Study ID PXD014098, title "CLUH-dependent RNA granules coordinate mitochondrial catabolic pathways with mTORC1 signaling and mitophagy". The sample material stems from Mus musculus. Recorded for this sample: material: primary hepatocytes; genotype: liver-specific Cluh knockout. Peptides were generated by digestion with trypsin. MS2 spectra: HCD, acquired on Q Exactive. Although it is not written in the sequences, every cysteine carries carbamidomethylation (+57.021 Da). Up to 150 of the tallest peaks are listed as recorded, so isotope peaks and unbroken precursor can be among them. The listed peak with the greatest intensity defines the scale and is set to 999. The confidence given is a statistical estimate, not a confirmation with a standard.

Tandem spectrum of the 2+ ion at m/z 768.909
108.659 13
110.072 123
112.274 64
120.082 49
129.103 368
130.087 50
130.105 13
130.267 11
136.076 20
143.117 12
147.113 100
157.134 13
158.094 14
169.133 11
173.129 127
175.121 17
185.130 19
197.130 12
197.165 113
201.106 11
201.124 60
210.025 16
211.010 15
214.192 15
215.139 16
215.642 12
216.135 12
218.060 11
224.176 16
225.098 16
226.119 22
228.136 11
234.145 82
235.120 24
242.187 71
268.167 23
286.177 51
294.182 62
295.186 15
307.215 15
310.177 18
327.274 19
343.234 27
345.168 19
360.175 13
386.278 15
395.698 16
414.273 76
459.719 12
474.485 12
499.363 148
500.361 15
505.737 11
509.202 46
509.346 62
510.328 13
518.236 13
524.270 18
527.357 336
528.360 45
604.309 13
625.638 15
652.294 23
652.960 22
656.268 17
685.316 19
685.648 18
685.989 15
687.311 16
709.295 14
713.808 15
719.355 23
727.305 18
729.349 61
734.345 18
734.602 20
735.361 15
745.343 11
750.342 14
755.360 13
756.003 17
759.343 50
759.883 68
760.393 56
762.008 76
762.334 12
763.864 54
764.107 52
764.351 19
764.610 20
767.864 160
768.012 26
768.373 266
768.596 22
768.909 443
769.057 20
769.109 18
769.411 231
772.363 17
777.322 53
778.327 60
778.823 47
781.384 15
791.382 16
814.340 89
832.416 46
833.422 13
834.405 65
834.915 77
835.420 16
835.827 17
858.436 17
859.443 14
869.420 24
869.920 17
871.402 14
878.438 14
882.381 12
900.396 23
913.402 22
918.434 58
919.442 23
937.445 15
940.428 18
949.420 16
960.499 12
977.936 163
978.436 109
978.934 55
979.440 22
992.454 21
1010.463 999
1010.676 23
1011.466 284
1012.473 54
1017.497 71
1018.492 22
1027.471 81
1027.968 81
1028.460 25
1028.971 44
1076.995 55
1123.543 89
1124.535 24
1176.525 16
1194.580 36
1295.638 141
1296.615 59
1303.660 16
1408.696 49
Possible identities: {"KLTAIPVSAFCDSK": "99%"}
Modified residues: only the fixed ones | Formula: C68H113N17O21S | Theoretical neutral mass: 1535.8018 Da | Share of listed intensity explained: 53% | Protein match: Kynurenine--oxoglutarate transaminase 3 (Kyat3, Q71RI9) | Location: 407-420 | Species: Mus musculus | Precursor neutral mass: 1535.803 Da | Order not fixed by the main ion series: C11-D12
Ions assigned:
- immonium F, 120.082
- y1-H2O, 129.103
- y1-NH3, 130.087
- y1-H2O isotope, 130.105
- y1, 147.113
- int. AI-CO, 157.134
- int. PV-CO, 169.133
- int. AI, 185.130
- int. PV, 197.130
- a2, 214.192
- int. LT, 215.139
- y2-H2O, 216.135
- b2-H2O, 224.176
- y2, 234.145
- b2, 242.187
- int. LTA-H2O, 268.167
- int. LTA, 286.177
- b3, 343.234
- a4, 386.278
- b4, 414.273
- a5, 499.363
- y9++, 505.737
- y4, 509.202
- b5-H2O, 509.346
- b5-NH3, 510.328
- b5, 527.357
- b5 isotope, 528.360
- y5, 656.268
- y6-H2O, 709.295
- y6, 727.305
- p++, 768.909
- p++ isotope, 769.411
- y7, 814.340
- y8, 913.402
- y9-H2O, 992.454
- y9, 1010.463
- y9 isotope, 1011.466
- y9 2nd isotope, 1012.473
- y10, 1123.543
- y11, 1194.580
- y12, 1295.638
- b12, 1303.660
- y13, 1408.696